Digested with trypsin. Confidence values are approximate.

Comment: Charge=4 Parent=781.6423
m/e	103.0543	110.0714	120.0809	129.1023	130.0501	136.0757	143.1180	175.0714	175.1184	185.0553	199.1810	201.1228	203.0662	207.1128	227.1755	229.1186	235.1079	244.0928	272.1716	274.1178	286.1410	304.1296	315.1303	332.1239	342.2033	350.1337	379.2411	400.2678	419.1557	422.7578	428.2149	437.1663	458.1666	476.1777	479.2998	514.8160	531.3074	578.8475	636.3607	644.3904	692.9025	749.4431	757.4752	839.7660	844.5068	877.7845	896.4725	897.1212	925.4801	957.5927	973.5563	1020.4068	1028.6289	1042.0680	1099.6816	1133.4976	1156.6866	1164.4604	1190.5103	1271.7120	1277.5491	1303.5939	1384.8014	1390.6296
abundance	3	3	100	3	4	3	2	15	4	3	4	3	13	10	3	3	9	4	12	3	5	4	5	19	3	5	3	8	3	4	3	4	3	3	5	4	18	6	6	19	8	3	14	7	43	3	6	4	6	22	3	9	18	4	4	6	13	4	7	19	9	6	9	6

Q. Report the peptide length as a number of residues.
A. Its length is 29 residues.

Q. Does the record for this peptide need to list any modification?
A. Negative.

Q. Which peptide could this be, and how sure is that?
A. DSFSGLSTDMHDYGLIIDGAALSLIMKPR 0.99

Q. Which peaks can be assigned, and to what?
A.
ion	m/z
imm H	110.0714
imm F	120.0809
imm Y	136.0757
a2	175.0714
y1	175.1184
b2-18	185.0553
int(LI-28)	199.1810
int(LS)	201.1228
b2	203.0662
int(SF-28)	207.1128
int(LI)	227.1755
int(ID)	229.1186
int(SF)	235.1079
int(DGA)	244.0928
y2	272.1716
int(IDG)	286.1410
int(DGAA)	315.1303
b3-18	332.1239
int(IID)	342.2033
b3	350.1337
y6(2+)	379.2411
y3	400.2678
b4-18	419.1557
y7(2+)	422.7578
b4	437.1663
b5-18	476.1777
y8(2+)	479.2998
y9(2+)	514.8160
y4	531.3074
y11(2+)	578.8475
y12(2+)	636.3607
y5	644.3904
y13(2+)	692.9025
y14(2+)	749.4431
y6	757.4752
y23(3+)	839.7660
y7	844.5068
y25(3+)	896.4725
y26(3+)	925.4801
y8	957.5927
y9	1028.6289
y19(2+)	1042.0680
y11	1156.6866
y12	1271.7120
y13	1384.8014

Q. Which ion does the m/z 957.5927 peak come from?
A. The peak at m/z 957.5927 is y8: the last 8 residues (LSLIMKPR), charge 1+.

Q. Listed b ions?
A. b2, b3 and b4.